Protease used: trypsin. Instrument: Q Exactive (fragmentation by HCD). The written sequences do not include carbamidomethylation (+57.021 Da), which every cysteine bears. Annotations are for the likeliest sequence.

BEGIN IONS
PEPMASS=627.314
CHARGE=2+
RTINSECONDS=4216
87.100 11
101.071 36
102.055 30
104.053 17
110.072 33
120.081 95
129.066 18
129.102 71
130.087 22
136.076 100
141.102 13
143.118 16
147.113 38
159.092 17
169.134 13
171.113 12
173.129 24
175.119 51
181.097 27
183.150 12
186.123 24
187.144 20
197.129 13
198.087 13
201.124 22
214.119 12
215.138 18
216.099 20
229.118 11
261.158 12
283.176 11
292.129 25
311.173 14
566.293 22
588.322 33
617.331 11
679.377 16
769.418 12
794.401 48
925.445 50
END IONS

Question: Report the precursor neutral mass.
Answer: With 1.00728 as the proton mass, (m/z − 1.00728) × 2 = 1252.613 Da.

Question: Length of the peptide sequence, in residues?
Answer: It contains 11 residues.

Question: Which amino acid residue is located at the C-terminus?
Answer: It is arginine (R).

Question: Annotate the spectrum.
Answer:
| m/z | ion |
|---|---|
| 136.08 | imm. Y |
| 175.12 | y1 |
| 925.45 | y7 |
| 794.40 | y6 |
| 101.07 | a2 |
| 566.29 | y4 |
| 216.10 | b3 |
| 129.07 | b2 |
| 104.05 | imm. M |
| 679.38 | y5 |
| 311.17 | b4-18 |
| 198.09 | b3-18 |

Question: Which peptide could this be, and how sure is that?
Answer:
- GASLMDIYLDR, 0.99

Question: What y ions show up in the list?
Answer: y1, y4, y5, y6 and y7.

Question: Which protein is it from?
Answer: Protein dispatched homolog 2 (DISP2, A7MBM2, Homo sapiens), residues 445 to 455.